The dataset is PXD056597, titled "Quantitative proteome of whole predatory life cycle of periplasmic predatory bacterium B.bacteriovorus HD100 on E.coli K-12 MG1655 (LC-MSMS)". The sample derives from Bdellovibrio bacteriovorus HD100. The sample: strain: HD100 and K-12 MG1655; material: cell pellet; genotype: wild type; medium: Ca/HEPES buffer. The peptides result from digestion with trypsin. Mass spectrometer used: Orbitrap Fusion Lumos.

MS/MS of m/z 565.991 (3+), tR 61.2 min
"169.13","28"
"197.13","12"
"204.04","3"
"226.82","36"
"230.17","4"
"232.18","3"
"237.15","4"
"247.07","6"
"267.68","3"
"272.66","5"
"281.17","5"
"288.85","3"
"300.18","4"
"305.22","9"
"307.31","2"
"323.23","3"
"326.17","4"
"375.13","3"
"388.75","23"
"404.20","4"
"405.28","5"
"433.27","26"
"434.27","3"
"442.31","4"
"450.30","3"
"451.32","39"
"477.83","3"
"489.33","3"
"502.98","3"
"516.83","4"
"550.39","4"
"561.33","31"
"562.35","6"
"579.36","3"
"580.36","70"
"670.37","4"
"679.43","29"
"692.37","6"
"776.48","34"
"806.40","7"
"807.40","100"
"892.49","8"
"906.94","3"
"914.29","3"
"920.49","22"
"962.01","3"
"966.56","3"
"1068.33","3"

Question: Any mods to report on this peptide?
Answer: Yes, it is modified: a TMTpro tag on the N-terminus and a TMTpro tag on K9.

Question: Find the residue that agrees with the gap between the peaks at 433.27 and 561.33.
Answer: Delta = 128.06; match: glutamine (Q) (residue mass 128.06).

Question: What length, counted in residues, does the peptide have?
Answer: Number of residues: 9.

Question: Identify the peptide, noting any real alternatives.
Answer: (tmtpro)-QQMDLPVEK(tmtpro)
Est. probability: 0.99
Also possible: none

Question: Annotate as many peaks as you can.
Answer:
m/z 451.32: y1+
m/z 580.36: y2+
m/z 679.43: y3+
m/z 776.48: y4+
m/z 388.75: y4++
m/z 433.27: b1+
m/z 561.33: b2+
m/z 692.37: b3+
m/z 807.40: b4+
m/z 920.49: b5+
m/z 562.35: y2-H2O+
m/z 405.28: a1+
m/z 892.49: a5+
m/z 169.13: internal PV-CO
m/z 197.13: internal PV
m/z 247.07: internal MD
m/z 326.17: internal DLP
m/z 375.13: internal QMD
m/z 305.22: whole tag

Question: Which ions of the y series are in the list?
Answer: y1, y2, y3 and y4.

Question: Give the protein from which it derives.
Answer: ABC transporter ATP-binding protein (Bd0995, Q6MP69), residues 402 to 410.

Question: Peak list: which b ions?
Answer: b1, b2, b3, b4 and b5.

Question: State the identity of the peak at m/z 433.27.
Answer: Ion b1+ is the peak at m/z 433.27: the first residue (Q), charge 1+.